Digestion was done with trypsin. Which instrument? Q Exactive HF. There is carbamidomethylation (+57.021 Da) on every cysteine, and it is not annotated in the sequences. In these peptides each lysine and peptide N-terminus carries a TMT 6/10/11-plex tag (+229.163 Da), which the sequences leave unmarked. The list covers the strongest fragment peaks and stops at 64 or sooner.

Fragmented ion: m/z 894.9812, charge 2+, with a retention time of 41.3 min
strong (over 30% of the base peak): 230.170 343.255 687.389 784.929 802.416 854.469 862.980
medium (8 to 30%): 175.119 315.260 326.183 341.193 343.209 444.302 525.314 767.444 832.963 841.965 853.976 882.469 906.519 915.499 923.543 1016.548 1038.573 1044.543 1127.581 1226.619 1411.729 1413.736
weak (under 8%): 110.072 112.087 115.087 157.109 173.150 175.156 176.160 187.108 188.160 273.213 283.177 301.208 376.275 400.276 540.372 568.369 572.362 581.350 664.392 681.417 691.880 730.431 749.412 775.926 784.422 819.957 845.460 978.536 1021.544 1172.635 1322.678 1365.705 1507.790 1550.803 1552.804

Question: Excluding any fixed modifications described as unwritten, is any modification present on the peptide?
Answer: Yes. Reportable: oxidation on M8.

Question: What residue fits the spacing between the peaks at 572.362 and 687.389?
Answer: The residue matching the gap of 115.027 is aspartate (D), residue mass 115.027.

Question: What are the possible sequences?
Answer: LTQDDLEM(ox)VRPAR
Est. probability: 99%

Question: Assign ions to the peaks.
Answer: {"230.170": "whole tag", "802.416": "b5", "862.980": "prec-CH4SO++", "343.255": "b1", "687.389": "b4", "315.260": "a1", "343.209": "y3", "175.119": "y1", "1044.543": "b7", "923.543": "y8-CH4SO", "444.302": "b2", "1038.573": "y9-CH4SO", "915.499": "b6", "326.183": "y3-NH3", "1016.548": "a7", "1127.581": "b8-CH4SO", "572.362": "b3", "112.087": "immonium R-NH3", "581.350": "y5-NH3", "681.417": "y6-CH4SO", "157.109": "y1-H2O"}

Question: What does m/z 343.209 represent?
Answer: The signal at m/z 343.209 corresponds to y3, namely the last 3 residues (PAR), charge 1+.

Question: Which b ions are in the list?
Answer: b1, b2, b3, b4, b5, b6 and b7.

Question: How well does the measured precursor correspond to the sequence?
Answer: The error is +4.2 ppm relative to the theoretical m/z of 894.9774.